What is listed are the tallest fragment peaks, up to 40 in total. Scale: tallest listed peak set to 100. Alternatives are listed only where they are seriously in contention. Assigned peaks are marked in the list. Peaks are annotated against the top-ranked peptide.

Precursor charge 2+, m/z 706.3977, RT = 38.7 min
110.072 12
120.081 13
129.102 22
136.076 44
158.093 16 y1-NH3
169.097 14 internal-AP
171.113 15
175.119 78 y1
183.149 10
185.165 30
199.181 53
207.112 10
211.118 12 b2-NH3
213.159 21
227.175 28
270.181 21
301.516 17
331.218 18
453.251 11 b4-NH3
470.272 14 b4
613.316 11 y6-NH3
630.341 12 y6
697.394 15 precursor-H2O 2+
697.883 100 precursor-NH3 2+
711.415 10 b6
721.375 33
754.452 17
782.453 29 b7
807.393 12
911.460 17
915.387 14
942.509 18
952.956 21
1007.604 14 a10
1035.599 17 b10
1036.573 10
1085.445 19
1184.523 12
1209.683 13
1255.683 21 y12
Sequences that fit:
- RALELQAPGVMAR: high
PTMs: none
Calculated monoisotopic mass: 1410.7766 Da
Error: +3.0 ppm
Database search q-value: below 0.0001
Protein: ATP synthase subunit alpha (atpA, A0ABY6IC07)
Location: 131-143
Taxon: Streptomyces peucetius

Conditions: The sample derives from Streptomyces peucetius subsp. caesius. Digestion: trypsin. The measurements used Q Exactive HF as the mass spectrometer and HCD for fragmentation.